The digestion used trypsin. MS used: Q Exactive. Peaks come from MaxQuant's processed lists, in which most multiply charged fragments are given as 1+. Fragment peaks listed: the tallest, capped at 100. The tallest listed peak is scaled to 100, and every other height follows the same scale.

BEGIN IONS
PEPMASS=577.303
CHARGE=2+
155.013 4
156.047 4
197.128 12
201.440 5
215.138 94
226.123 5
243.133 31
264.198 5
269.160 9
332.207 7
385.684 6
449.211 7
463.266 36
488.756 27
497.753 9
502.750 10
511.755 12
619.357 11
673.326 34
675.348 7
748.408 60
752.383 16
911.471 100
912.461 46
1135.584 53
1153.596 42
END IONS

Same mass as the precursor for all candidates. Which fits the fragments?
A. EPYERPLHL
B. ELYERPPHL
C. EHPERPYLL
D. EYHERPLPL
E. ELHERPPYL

ELYERPPHL, option B. Ion types: b and y; matched: 2 for A, 6 for B, 1 for C, 1 for D and 3 for E.

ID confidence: 0.99
Labelled peaks:
215.138: a2
243.133: b2
269.160: y2
449.211: int. YER
463.266: y4
502.750: b8-H2O++
511.755: b8++
673.326: b5-H2O
748.408: y6
911.471: y7
1153.596: precursor